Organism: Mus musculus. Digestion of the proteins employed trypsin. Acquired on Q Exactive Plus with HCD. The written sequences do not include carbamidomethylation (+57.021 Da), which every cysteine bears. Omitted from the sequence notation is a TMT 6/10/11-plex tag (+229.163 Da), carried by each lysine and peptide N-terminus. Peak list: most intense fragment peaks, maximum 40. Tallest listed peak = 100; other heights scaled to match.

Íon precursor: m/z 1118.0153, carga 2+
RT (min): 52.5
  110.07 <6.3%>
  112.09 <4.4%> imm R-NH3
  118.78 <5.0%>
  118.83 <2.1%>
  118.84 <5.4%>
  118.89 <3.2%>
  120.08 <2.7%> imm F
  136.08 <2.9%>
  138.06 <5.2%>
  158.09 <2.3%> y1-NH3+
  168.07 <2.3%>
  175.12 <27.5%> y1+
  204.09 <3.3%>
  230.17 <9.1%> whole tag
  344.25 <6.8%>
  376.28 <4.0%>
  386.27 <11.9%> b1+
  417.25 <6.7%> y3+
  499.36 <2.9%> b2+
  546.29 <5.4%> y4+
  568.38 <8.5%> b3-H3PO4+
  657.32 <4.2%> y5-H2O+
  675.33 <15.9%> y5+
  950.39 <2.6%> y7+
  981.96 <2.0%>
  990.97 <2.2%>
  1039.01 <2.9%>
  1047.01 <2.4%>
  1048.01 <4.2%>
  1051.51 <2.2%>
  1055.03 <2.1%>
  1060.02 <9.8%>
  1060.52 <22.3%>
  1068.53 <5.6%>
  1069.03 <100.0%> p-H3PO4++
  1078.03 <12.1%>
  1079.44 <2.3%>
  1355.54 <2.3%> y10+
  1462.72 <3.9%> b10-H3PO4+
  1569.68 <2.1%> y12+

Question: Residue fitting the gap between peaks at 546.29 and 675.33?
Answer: The peaks are 129.04 apart, matching glutamate (E) with residue mass 129.04.

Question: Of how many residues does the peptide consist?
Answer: 15 residues in total.

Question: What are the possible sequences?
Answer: RLS(ph)TIFEECDEELER
Confidence: 0.98

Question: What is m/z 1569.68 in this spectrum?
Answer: Peak at m/z 1569.68, assigned y12+: the last 12 residues (TIFEECDEELER), charge 1+.

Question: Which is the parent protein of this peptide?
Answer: Sickle tail protein (Skt, A2AQ25), residues 1464 to 1478; it is shared, with other genes numbering 1.